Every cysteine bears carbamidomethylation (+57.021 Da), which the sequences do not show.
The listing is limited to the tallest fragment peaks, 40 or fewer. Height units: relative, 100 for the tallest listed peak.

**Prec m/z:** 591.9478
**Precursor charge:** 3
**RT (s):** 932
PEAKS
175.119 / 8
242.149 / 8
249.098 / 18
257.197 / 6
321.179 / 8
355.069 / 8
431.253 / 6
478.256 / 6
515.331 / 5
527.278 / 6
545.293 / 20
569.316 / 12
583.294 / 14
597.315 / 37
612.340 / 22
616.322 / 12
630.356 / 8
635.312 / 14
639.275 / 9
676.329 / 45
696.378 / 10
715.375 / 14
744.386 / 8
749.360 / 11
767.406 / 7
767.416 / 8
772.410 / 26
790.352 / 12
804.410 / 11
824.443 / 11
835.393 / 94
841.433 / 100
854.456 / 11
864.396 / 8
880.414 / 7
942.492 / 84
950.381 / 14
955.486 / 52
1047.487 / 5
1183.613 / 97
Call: ALHAGFVQCDEDVNAK, very likely
Modifications: only the fixed ones | Theoretical neutral mass: 1772.8152 Da | Intensity explained: 12%
Ions assigned: 431.253 [y4], 569.316 [a6], 597.315 [b6], 696.378 [b7], 790.352 [y7], 824.443 [b8], 950.381 [y8]

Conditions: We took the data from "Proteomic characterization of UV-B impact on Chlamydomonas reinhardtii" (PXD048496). The sample comes from Chlamydomonas reinhardtii. Experimental condition: material: cells, membrane-enriched pellet; treatment: control (UV-B blocked); time: 16 h; medium: High Salt Medium. Digestion protease: trypsin. Note that the instrument was Q Exactive HF.